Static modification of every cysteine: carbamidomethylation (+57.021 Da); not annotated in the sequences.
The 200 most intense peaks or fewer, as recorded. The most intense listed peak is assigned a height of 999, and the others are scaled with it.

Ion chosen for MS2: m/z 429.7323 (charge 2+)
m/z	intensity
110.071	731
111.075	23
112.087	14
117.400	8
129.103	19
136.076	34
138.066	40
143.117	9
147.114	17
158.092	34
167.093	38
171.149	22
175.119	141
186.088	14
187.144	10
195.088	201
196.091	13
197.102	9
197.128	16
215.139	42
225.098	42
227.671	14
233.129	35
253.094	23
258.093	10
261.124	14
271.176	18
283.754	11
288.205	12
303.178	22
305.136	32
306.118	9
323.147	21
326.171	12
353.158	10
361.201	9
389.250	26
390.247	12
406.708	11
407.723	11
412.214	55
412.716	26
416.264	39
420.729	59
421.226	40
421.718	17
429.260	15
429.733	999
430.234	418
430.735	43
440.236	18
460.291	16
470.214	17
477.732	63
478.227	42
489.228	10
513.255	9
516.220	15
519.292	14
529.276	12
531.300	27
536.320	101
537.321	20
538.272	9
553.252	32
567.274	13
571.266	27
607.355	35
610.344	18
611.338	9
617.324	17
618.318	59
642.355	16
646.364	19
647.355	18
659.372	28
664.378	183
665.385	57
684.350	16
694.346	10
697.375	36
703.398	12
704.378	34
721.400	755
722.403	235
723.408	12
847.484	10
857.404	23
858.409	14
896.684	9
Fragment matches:
  175.119 y1
  288.205 y2
  389.250 y3
  536.320 y4
  664.378 y5
  721.400 y6
  361.201 y6 2+
  195.088 b2
  323.147 b3
  470.214 b4
  571.266 b5
  684.350 b6
  158.092 y1-NH3
  271.176 y2-NH3
  519.292 y4-NH3
  646.364 y5-H2O
  647.355 y5-NH3
  703.398 y6-H2O
  704.378 y6-NH3
  305.136 b3-H2O
  306.118 b3-NH3
  553.252 b5-H2O
  167.093 a2
  420.729 parent-H2O 2+
  421.226 parent-NH3 2+
  429.733 parent 2+
  186.088 GQ internal
  187.144 TL-CO internal
  197.128 TL-H2O internal
  215.139 TL internal
  110.071 imm H
  112.087 imm R-NH3
  111.075 imm H isotope
  196.091 b2 isotope
  430.234 parent 2+ isotope
  430.735 parent 2+ 2nd isotope
  537.321 y4 isotope
  665.385 y5 isotope
  722.403 y6 isotope
  723.408 y6 2nd isotope
Best candidate: HGQFTLR (secure)
Modified residues: none | Formula: C38H59N13O10 | Monoisotopic mass: 857.4508 Da | Matched intensity: 81% | Cleavages seen: 6 of 6 | Protein: Signal recognition particle subunit SRP54 (SRP54, P61011) | Species: Homo sapiens | Neutral mass: 857.450 Da | Residues the ladder does not order: none

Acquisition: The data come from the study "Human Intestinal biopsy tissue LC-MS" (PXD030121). Species: Homo sapiens. Recorded for this sample: material: colon biopsy tissue; clinical group: severe ulcerative colitis; treatment: none (no infliximab history). enzyme=trypsin. For these measurements the instrument was Orbitrap Exploris 480 and fragmentation was done by HCD.